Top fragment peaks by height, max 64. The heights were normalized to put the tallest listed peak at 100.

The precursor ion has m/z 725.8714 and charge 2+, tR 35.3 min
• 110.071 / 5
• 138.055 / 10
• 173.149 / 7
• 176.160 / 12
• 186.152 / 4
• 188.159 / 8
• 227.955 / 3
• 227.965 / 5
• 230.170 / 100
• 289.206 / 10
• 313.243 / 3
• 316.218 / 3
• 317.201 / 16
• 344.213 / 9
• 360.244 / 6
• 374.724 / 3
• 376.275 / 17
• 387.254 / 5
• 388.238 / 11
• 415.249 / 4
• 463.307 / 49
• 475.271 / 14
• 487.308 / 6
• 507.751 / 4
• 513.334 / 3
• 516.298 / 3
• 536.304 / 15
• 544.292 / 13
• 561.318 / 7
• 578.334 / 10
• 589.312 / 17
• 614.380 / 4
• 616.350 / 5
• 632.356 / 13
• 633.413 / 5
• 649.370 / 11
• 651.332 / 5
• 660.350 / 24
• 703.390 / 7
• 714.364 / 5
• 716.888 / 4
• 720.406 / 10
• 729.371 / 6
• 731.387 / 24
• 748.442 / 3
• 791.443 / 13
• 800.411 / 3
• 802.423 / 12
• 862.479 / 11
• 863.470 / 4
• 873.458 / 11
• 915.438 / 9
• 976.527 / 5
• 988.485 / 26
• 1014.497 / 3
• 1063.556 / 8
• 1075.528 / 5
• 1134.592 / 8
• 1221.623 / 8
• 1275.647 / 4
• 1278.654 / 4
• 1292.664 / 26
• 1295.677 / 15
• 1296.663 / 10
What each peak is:
m/z 376.275: y1
m/z 536.304: y2
m/z 651.332: y3
m/z 344.213: b1
m/z 415.249: b2
m/z 544.292: b3
m/z 729.371: b5
m/z 800.411: b6
m/z 915.438: b7
m/z 316.218: a1
m/z 387.254: a2
m/z 516.298: a3
m/z 230.170: cleaved tag
Putative peptide: [TMT6plex]-NAEANADC[Carbamidomethyl]K[TMT6plex]
How sure: 0.90
Formula: C53[13C]8H101N15[15N]2O21S; Bonds covered: 7 of 8; Order taken from the database: A4-N5

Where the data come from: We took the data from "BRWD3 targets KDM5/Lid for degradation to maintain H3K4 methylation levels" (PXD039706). Organism(s): Drosophila melanogaster. Conditions of this sample: material: embryos; time: 18-24 h after egg laying; extract: anti-HA immunoprecipitation; mixed conditions: BRWD3-HA IP and Oregon-R control IP, 3 replicates each. Enzymatic digestion was performed using trypsin. Spectra from Orbitrap Fusion, fragmentation method HCD.